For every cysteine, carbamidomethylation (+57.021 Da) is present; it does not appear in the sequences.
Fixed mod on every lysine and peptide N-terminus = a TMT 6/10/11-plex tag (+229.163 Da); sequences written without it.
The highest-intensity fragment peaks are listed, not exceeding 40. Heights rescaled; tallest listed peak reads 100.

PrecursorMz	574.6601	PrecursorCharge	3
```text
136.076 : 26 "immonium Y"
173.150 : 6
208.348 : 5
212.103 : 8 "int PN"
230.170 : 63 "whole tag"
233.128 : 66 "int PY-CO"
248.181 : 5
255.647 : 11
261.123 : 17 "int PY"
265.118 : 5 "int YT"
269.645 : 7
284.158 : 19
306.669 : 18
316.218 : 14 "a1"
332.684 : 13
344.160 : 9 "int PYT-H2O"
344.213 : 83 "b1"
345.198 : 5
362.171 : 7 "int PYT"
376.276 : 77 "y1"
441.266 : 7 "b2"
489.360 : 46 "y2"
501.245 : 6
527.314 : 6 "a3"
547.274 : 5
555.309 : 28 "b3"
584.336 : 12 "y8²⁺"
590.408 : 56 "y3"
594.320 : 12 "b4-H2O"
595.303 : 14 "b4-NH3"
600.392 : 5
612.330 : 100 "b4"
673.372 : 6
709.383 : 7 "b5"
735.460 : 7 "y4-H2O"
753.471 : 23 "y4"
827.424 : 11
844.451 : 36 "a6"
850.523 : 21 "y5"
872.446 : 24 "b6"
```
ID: NPNGPYPYTLK (prob. 99%)
Chemical formula: C75[13C]8H126N16[15N]2O21; Theoretical neutral mass: 1720.9554 Da; Error: +1.8 ppm; Matched intensity: 86%; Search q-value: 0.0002; From protein: Heterogeneous nuclear ribonucleoprotein L (HNRNPL, P14866); Protein positions: 569-579; Protein's organism: Homo sapiens; Residues the ladder does not order: none

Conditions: The sample was sourced from Homo sapiens. Recorded for this sample: run type: fraction series; material: cells; fraction: 5. Protein digestion was performed with trypsin. Setup: Q Exactive HF, HCD.